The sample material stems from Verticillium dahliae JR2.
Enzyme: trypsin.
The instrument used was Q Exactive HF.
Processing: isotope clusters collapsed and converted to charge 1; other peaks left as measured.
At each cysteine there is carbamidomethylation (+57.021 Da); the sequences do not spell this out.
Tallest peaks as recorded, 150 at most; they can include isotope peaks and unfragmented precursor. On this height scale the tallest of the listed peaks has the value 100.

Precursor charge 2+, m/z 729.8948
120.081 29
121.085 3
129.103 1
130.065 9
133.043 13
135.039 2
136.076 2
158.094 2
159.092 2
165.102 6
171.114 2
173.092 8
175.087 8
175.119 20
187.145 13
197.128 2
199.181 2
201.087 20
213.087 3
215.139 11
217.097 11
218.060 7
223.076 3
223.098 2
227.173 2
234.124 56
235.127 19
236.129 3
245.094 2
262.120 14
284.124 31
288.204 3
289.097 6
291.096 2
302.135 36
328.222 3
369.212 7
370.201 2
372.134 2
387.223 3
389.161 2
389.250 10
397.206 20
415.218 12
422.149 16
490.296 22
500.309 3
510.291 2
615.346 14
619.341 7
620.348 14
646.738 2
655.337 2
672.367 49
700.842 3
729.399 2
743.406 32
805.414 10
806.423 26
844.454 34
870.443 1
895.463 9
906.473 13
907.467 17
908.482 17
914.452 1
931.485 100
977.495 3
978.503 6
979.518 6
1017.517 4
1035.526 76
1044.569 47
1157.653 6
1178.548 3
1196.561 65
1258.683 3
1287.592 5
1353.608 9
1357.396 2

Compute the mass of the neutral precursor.
The expression (m/z − 1.00728) × 2 evaluates to 1457.775 Da.

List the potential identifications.
AETLLSTAGPETLR (very strong)

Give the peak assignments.
* 931.485 = y_9+
* 672.367 = y_6+
* 1044.569 = y_10+
* 302.135 = b_3+
* 743.406 = y_7+
* 284.124 = b_3-H2O+
* 397.206 = b_4-H2O+
* 201.087 = b_2+
* 175.119 = y_1+
* 187.145 = internal TL-CO
* 415.218 = b_4+
* 215.139 = internal TL
* 389.250 = y_3+
* 173.092 = a_2+
* 1157.653 = y_11+
* 387.223 = a_4+
* 288.204 = y_2+
* 328.222 = internal TLL
* 655.337 = y_6-NH3+
* 197.128 = internal TL-H2O
* 510.291 = b_5-H2O+
* 158.094 = y_1-NH3+
* 914.452 = y_9-NH3+

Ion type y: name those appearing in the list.
y1, y2, y3, y6, y7, y9, y10 and y11.

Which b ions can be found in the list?
b2, b3 and b4.

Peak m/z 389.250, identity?
For m/z 389.250, the assignment is y_3+: the last 3 residues (TLR), charge 1+.

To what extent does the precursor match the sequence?
Taking 729.8936 as the calculated m/z, the error equals +1.7 ppm.